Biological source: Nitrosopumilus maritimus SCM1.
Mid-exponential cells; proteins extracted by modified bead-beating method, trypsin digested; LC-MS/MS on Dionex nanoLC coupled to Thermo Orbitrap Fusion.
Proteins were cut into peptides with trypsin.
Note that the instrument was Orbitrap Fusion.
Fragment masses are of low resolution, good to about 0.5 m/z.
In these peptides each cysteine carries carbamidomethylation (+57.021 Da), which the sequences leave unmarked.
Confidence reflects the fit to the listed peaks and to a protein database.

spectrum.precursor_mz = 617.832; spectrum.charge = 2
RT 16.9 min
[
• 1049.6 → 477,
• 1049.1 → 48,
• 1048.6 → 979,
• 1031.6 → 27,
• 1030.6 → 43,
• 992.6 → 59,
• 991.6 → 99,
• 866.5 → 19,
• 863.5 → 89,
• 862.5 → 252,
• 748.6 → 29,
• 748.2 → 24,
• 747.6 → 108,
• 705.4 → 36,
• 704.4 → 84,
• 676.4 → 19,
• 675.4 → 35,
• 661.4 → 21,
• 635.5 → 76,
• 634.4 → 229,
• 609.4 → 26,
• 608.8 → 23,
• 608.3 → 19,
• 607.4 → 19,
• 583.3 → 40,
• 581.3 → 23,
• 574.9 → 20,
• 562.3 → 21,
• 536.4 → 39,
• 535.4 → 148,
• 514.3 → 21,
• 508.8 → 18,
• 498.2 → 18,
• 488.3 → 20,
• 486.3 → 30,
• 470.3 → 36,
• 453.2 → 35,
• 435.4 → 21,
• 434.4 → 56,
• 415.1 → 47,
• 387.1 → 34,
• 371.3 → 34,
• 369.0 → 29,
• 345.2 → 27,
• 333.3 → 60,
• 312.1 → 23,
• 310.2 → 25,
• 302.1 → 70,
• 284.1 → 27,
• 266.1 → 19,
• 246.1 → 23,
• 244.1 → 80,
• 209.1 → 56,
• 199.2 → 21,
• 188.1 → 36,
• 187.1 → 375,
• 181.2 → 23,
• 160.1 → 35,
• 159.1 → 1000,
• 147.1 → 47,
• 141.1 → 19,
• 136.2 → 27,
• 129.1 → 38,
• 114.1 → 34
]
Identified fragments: 159.1 -> a2, 1048.6 -> y10, 187.1 -> b2, 862.5 -> y8, 634.4 -> y6, 535.4 -> y5, 747.6 -> y7, 991.6 -> y9, 863.5 -> y8 iso1, 244.1 -> b3, 635.5 -> y6 iso1, 333.3 -> y3, 992.6 -> y9 iso1, 434.4 -> y4, 147.1 -> y1, 1030.6 -> y10-H2O, 583.3 -> b6-H2O, 536.4 -> y5 iso1, 129.1 -> y1-H2O, 470.3 -> b5-H2O, 345.2 -> a4, 608.8 -> p-H2O 2+, 246.1 -> y2, 435.4 -> y4 iso1, 488.3 -> b5
Proposed peptide: SVGEDIVTTSVK (high, 99%)
Modifications: none | Source protein: 2-isopropylmalate synthase (Nmar_1070, A9A4I8) | Residues: 473-484 | Species: Nitrosopumilus maritimus